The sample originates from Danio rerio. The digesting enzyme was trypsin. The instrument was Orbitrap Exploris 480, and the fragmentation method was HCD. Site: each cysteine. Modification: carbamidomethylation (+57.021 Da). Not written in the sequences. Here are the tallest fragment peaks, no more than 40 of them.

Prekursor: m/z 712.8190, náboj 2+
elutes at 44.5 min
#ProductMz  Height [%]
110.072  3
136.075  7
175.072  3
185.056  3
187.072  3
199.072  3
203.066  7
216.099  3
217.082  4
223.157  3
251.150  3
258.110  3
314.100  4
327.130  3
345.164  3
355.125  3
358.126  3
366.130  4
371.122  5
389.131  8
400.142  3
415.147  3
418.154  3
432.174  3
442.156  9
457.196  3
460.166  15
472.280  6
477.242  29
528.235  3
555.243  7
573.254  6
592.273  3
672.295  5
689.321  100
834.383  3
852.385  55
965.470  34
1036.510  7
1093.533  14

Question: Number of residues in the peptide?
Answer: Peptide length = 14 residues.

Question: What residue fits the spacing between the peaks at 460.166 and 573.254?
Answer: Subtraction gives 113.088, which matches the residue mass of leucine or isoleucine (L/I) (113.084).

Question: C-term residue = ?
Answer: R = arginine.

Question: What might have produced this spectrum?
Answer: DSEGALYPDGTSGR, probability 99%

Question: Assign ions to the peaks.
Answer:
136.075: Imm-Y
175.072: a2
185.056: b2-H2O
187.072: EG internal
199.072: SE-H2O internal
203.066: b2
217.082: SE internal
258.110: EGA internal
314.100: b3-H2O
345.164: y7++
371.122: b4-H2O
389.131: b4
432.174: a5
442.156: b5-H2O
460.166: b5
477.242: y5
555.243: b6-H2O
573.254: b6
592.273: y6
672.295: y7-NH3
689.321: y7
834.383: y8-H2O
852.385: y8
965.470: y9
1036.510: y10
1093.533: y11

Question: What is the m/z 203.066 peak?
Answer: m/z 203.066: b2, the first 2 residues (DS), charge 1+.

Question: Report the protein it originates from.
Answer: ferroxidase (hephl1a, X1WD76), residues 132 to 145.